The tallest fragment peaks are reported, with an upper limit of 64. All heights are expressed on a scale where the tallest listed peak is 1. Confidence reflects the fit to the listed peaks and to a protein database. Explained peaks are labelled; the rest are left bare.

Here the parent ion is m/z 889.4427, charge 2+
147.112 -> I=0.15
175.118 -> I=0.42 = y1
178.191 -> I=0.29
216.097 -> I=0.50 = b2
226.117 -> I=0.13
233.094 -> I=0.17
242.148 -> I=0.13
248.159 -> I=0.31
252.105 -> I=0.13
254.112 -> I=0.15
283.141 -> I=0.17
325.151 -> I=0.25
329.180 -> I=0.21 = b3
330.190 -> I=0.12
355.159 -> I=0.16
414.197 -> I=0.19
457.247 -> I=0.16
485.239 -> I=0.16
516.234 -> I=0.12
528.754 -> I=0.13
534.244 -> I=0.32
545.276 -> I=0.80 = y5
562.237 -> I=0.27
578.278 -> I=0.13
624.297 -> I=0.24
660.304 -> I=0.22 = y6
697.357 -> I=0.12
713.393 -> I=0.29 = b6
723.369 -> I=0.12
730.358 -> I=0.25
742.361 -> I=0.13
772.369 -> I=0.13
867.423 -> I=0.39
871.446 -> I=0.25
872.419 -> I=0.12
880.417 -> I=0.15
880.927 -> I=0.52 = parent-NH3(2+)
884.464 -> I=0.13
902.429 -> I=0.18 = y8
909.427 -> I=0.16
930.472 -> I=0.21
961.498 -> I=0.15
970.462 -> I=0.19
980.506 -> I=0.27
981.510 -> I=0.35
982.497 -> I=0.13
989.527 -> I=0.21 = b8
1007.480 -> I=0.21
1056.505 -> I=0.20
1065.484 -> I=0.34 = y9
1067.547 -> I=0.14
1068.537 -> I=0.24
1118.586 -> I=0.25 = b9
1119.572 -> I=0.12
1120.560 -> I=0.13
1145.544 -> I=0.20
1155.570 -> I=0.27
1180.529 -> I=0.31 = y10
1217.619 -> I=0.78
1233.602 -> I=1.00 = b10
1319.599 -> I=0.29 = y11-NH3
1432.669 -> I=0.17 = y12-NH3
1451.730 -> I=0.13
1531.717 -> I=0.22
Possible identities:
- TNIIRDYLEDQQGGR, confident, 99%
Elemental formula: C74H120N24O27 | Protein's organism: Homo sapiens | Precursor neutral mass: 1776.871 Da

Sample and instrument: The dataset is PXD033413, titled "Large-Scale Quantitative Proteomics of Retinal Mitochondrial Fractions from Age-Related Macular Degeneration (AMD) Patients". The sample material stems from Homo sapiens. Sample details: material: retinal pigment epithelium, organelle-enriched fraction; clinical group: no AMD (Minnesota Grading System stage 1). Proteolysis was carried out with trypsin. The peptides were measured on Orbitrap Fusion Lumos.